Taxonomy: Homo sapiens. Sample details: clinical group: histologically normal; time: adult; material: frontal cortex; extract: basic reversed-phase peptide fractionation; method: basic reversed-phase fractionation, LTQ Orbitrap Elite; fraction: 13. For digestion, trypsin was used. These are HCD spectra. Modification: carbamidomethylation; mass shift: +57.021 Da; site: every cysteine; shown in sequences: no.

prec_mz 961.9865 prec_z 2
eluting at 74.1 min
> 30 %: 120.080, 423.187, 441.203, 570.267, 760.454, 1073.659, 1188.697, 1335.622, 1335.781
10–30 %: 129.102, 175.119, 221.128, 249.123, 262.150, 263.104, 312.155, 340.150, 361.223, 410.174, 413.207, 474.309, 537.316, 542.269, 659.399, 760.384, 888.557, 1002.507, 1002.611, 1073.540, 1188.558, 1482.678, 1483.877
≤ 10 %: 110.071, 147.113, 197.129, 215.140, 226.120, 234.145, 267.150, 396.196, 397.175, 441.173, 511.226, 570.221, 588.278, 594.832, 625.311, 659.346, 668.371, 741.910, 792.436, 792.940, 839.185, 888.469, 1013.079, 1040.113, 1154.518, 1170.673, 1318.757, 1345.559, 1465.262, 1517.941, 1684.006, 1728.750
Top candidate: [Gln->pyro-Glu]-QDITFFDANKTGQLVSR (confidence 0.99)
Calculated monoisotopic mass: 1921.9534 Da
Cleavages seen: 11 of 16
Taxon: Homo sapiens
Neutral mass: 1921.958 Da
Ions assigned:
120.080,Imm-F
175.119,y1
262.150,y2
312.155,a3
340.150,b3
361.223,y3
396.196,internal TFF
410.174,internal FFD
413.207,a4
423.187,b4-18
441.203,b4
474.309,y4
511.226,internal TFFD
537.316,y10^2
570.267,b5-18
588.278,b5
594.832,y11^2
659.346,y12-18^2
659.399,y6
668.371,y12^2
741.910,y13^2
760.454,y7
792.436,y14^2
792.940,y14^2 13C